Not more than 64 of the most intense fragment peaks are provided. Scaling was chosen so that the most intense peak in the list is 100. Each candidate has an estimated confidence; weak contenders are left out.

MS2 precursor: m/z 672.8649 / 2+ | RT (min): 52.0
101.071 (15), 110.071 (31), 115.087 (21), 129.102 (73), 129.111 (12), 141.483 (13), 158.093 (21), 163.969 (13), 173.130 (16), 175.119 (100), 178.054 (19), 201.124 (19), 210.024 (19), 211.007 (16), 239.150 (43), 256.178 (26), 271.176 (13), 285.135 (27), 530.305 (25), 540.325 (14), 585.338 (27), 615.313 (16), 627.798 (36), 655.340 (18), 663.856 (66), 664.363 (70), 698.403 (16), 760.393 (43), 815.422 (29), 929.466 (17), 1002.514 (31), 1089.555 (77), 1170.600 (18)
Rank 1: VRSLETENAGLR (99%)
Chemical formula: C55H97N19O20
Precursor mass error: -0.4 ppm
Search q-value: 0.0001
Order not fixed by the main ion series: V1-R2, L4-E5, T6-E7, A9-L11
Fragment annotation: y1+ 175.119, y5+ 530.305, y7+ 760.393, y9+ 1002.514, y10+ 1089.555, b2+ 256.178, b5+ 585.338, b7+ 815.422, b8+ 929.466, b11+ 1170.600, y1-NH3+ 158.093, y2-NH3+ 271.176, b2-NH3+ 239.150, precursor-H2O++ 663.856, precursor-NH3++ 664.363, internal-SL-CO 173.130, internal-SL 201.124

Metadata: The study covers Homo sapiens and Mus musculus. The digestion used trypsin. The spectra were recorded on Q Exactive.